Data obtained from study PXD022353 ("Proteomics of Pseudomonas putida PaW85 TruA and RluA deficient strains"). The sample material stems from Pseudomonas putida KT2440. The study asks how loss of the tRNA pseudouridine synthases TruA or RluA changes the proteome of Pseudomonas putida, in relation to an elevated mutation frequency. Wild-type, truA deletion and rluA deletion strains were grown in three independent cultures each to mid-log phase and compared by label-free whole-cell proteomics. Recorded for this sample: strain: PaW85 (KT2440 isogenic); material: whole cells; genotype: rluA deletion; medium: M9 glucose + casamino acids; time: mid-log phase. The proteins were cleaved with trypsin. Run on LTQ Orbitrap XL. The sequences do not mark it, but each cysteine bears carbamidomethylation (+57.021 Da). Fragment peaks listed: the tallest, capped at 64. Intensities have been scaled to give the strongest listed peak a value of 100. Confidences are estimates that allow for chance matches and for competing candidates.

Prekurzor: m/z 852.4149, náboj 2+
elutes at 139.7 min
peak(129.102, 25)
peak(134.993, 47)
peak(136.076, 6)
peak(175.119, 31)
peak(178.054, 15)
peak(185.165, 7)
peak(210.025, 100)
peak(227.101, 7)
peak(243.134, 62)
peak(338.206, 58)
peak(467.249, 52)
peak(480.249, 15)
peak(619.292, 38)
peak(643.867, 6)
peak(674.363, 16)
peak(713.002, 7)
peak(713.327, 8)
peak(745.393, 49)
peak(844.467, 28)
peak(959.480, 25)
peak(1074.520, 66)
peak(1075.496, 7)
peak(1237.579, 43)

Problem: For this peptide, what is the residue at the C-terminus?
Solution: K, lysine.

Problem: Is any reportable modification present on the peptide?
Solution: Yep: cyclisation to pyroglutamate on the N-terminus.

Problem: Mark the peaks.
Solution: 674.363 y5, 745.393 y6 +A, 844.467 y7 +V, 959.480 y8 +D, 480.249 y8^2, 1074.520 y9 +D, 1237.579 y10 +Y, 619.292 y10^2, 338.206 b3 +(-17.03)-QLL, 467.249 b4 +E, 129.102 y1-H2O, 243.134 int. LE, 136.076 imm. Y

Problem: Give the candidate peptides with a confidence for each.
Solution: (-17.03)-QLLEYDDVANEQRK
ID confidence: very strong, 99%
Other candidates: none found